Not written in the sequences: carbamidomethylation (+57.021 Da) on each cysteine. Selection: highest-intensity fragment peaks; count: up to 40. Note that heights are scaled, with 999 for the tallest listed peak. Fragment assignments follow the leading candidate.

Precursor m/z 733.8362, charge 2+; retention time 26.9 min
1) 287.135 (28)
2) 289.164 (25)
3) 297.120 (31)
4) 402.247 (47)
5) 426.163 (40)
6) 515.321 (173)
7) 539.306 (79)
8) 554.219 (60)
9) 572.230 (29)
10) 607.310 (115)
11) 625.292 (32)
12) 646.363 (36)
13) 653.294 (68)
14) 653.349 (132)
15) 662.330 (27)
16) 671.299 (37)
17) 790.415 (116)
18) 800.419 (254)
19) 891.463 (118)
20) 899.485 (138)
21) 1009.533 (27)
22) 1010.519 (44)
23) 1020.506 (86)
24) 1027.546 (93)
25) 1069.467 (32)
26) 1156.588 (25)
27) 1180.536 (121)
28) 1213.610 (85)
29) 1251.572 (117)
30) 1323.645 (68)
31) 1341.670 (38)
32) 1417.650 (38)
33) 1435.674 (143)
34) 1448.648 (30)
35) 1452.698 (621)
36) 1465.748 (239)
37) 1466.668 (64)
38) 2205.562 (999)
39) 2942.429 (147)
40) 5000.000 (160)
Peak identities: 515.32 is y5; 646.36 is y6; 790.42 is y8; 891.46 is y9; 1020.51 is y10; 1180.54 is y11; 1251.57 is y12; 287.14 is b3; 1466.67 is precursor
Possible identities: {"SQACETGSMPGITK": 0.65, "SQACETGSMPGLTK": 0.35}
Leucine and isoleucine cannot be told apart here.
Precursor neutral mass: 1465.658 Da

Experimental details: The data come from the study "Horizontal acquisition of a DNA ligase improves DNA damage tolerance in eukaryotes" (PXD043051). Source species: Adineta vaga. Sample conditions: material: whole animal soluble protein extract. Proteins were digested with trypsin. MS used: timsTOF Pro.